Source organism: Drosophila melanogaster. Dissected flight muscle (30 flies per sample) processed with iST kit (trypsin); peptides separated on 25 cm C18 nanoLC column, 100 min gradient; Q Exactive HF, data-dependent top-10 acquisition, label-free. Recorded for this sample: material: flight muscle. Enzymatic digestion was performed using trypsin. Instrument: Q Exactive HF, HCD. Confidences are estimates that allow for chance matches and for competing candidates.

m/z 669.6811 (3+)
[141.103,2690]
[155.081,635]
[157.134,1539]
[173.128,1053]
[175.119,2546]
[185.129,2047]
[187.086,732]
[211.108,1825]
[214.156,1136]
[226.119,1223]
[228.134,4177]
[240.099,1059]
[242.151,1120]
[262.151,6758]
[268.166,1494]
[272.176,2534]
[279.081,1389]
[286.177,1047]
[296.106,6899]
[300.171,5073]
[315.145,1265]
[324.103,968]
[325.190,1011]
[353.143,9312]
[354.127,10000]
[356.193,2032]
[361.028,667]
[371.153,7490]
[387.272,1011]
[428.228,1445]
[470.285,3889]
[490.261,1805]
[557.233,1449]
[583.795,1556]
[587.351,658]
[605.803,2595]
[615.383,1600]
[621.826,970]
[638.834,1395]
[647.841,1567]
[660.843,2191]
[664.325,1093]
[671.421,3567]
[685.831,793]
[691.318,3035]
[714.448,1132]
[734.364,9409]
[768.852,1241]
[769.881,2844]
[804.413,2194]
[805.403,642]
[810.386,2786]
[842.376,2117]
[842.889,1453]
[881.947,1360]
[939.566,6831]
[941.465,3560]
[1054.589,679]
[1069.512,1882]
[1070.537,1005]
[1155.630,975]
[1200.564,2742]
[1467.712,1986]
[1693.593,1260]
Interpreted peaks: 175.119 [y1]; 691.318 [y5]; 804.413 [y6]; 941.465 [y7]; 1069.512 [y8]; 1200.564 [y9]; 685.831 [y11++]; 1467.712 [y12]; 734.364 [y12++]; 769.881 [y13++]; 228.134 [b2]; 356.193 [b3]; 881.947 [y15-NH3++]; 211.108 [b2-NH3]; 226.119 [int(APG)]; 268.166 [int(PGI)]; 664.325 [int(PGIMQH)]
Likeliest peptide: VQQIAPGIMQHIEQVC[Carbamidomethyl]R
Reliability: very strong
Modifications: carbamidomethylation on C16 | Elemental formula: C85H143N27O25S2 | Calculated monoisotopic mass: 2006.0190 Da | Error: +1.2 ppm | Matched intensity: 28% | Cleavages seen: 11 of 16 | From protein: DnaJ-like-2, isoform A (Droj2, Q9VFV9) | Taxon: Drosophila melanogaster | Neutral mass: 2006.021 Da | Residues whose order the peaks leave open: V1-Q2, G7-I8, E13-C16